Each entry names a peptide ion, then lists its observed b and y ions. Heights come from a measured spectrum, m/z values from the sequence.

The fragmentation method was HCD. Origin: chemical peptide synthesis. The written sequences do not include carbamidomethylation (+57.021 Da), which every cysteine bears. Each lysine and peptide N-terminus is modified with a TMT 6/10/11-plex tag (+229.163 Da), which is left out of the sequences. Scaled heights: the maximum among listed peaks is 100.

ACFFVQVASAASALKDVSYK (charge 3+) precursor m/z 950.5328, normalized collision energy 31
301.207	51	b1
376.276	62	y1
461.238	37	b2
539.339	28	y2
599.366	23	y6^2
608.306	41	b3
626.371	64	y3
655.908	27	y7^2
691.426	24	y8^2
725.440	100	y4
734.942	36	y9^2
755.375	67	b4
770.461	23	y10^2
805.980	21	y11^2
840.466	65	y5
849.496	40	y12^2
854.443	68	b5
885.014	64	y13^2
934.548	46	y14^2
982.502	65	b6
998.578	67	y15^2
1005.566	49	b15^2
1048.112	42	y16^2
1063.079	100	b16^2
1081.570	49	b7
1112.614	35	b17^2
1121.646	31	y17^2
1152.607	28	b8
1156.130	23	b18^2
1195.180	18	y18^2
1197.724	37	y6
1237.661	14	b19^2
1239.639	13	b9
1275.196	32	y19^2
1468.878	21	y9
1539.915	15	y10
1610.952	6	y11
1652.867	5	b14
1697.984	5	y12
1769.021	9	y13

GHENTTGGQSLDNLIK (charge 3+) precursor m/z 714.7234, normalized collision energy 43
212.629	5	b2^2
277.150	11	b3^2
287.192	10	b1
334.172	30	b4^2
376.276	100	y1
384.696	11	b5^2
424.251	30	b2
435.219	6	b6^2
463.730	7	b7^2
489.360	60	y2
492.241	7	b8^2
553.293	22	b3
556.270	4	b9^2
599.786	4	b10^2
602.444	11	y3
667.336	25	b4
716.487	10	y4
768.384	8	b5
831.514	9	y5
869.431	6	b6
926.453	4	b7
983.474	6	b8

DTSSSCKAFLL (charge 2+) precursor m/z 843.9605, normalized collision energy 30
245.186	2	y2
345.197	24	b1
446.245	8	b2
533.277	5	b3
612.818	25	b7^2
620.309	4	b4
648.337	55	b8^2
707.341	5	b5
721.871	100	b9^2
778.413	92	b10^2
820.549	3	y5
867.372	3	b6
980.580	3	y6
1067.612	3	y7
1154.644	3	y8
1241.676	5	y9
1342.724	7	y10

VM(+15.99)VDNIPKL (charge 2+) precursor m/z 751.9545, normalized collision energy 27
329.239	38	b1
476.274	10	b2
575.342	8	b3
586.413	100	y3
686.407	44	b8^2
690.369	43	b4
699.497	10	y4
804.412	15	b5
813.540	51	y5
917.496	44	b6
928.567	18	y6
1027.635	9	y7
1174.670	16	y8

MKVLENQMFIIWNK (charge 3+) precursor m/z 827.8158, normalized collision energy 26
376.276	9	y1
490.319	25	y2
530.335	5	b5^2
587.357	5	b6^2
651.386	19	b7^2
676.398	55	y3
716.906	42	b8^2
789.482	44	y4
790.441	80	b9^2
846.983	100	b10^2
902.566	20	y5
903.525	90	b11^2
996.564	14	b12^2
1049.635	19	y6
1053.586	10	b13^2
1180.675	6	y7
1301.765	5	b7

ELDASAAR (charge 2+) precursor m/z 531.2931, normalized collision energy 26
175.119	42	y1
359.213	13	b1
475.262	100	y5
587.324	100	b3
590.289	7	y6
658.361	5	b4
703.373	14	y7
745.393	11	b5
816.430	22	b6
887.467	30	b7

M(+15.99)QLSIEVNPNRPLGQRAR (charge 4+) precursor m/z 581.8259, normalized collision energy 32
175.119	9	y1
246.156	2	y2
377.206	7	b1
388.895	18	y10^3
399.241	4	y7^2
402.257	1	y3
426.909	12	y11^3
459.932	59	y12^3
502.946	24	y13^3
505.264	39	b2
534.313	3	y9^2
540.641	16	y14^3
569.652	8	y15^3
582.839	100	y10^2
587.337	2	y5
607.346	3	y16^3
618.348	22	b3
639.861	96	y11^2
650.033	4	y17^3
689.395	83	y12^2
693.716	7	b16^3
700.421	2	y6
705.380	50	b4
717.395	4	b17^3
753.916	80	y13^2
764.411	2	b11^2
797.474	3	y7
810.458	35	y14^2
818.464	25	b5
853.974	37	y15^2
910.516	5	y16^2
947.507	40	b6
974.545	4	y17^2
1046.575	5	b7
1160.618	2	b8

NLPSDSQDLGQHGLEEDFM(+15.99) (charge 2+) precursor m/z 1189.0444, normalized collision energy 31
166.053	9	y1
313.122	15	y2
344.213	67	b1
428.149	4	y3
457.297	92	b2
554.350	3	b3
557.191	5	y4
641.382	6	b4
646.285	2	y11^2
686.234	4	y5
756.409	84	b5
761.378	33	b12^2
789.889	57	b13^2
799.318	2	y6
843.441	7	b6
846.431	43	b14^2
856.339	10	y7
910.952	59	b15^2
971.500	12	b7
975.474	32	b16^2
993.398	27	y8
1032.987	100	b17^2
1086.526	57	b8
1106.521	33	b18^2
1178.478	9	y10
1199.611	20	b9
1256.632	13	b10
1291.562	8	y11
1384.691	26	b11
1521.750	8	b12
1621.680	4	y14

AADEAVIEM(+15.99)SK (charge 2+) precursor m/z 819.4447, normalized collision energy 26
301.207	24	b1
372.244	18	b2
376.276	21	y1
463.308	19	y2
487.271	100	b3
610.343	20	y3
616.314	33	b4
687.351	33	b5
739.386	25	y4
786.419	59	b6
852.470	30	y5
899.504	34	b7
951.538	13	y6
1022.575	16	y7
1028.546	34	b8
1151.618	43	y8
1175.582	6	b9
1262.614	5	b10
1266.645	11	y9
1337.682	13	y10

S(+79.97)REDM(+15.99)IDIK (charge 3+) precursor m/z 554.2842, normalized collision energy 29
245.184	3	y2^2
277.138	6	b2^2
341.660	10	b3^2
376.276	68	y1
397.169	5	b1
399.173	74	b4^2
472.691	31	b5^2
489.360	100	y2
529.233	25	b6^2
586.746	48	b7^2
604.387	65	y3
632.842	9	y8^2
643.288	8	b8^2
717.471	20	y4
864.506	26	y5

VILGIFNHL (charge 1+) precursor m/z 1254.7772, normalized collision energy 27
269.161	8	y2
442.323	20	b2
530.272	10	y4
555.407	33	b3
612.428	38	b4
700.378	34	y6
725.512	95	b5
813.462	40	y7
872.581	64	b6
926.546	34	y8
986.624	83	b7
1123.682	100	b8

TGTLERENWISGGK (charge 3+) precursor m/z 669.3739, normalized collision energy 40
331.218	13	b1
376.276	16	y1
388.239	6	b2
433.297	13	y2
444.261	8	b6^2
489.287	20	b3
490.319	35	y3
508.782	4	b7^2
565.804	12	b8^2
577.351	100	y4
602.371	24	b4
638.354	12	y9^2
658.843	13	b9^2
690.435	35	y5
702.875	1	y10^2
715.385	6	b10^2
731.414	24	b5
758.901	5	b11^2
759.417	6	y11^2
787.412	3	b12^2
809.941	3	y12^2
815.923	4	b13^2
838.452	11	y13^2
876.514	11	y6
887.515	2	b6
990.557	8	y7
1016.557	3	b7
1119.600	7	y8
1130.600	6	b8
1316.680	4	b9
1429.764	2	b10
1618.875	1	y12
1630.839	2	b13
1675.896	4	y13

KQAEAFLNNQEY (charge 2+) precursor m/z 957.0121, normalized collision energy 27
182.081	5	y1
311.124	1	y2
439.182	5	y3
553.225	4	y4
567.340	38	b6^2
587.428	11	b1
623.882	34	b7^2
667.268	4	y5
680.903	45	b8^2
737.925	54	b9^2
780.352	3	y6
786.524	8	b3
801.954	85	b10^2
866.475	100	b11^2
915.566	21	b4
927.421	2	y7
986.604	22	b5
998.458	2	y8
1133.672	26	b6
1246.756	22	b7
1360.799	17	b8
1474.842	9	b9
1602.900	1	b10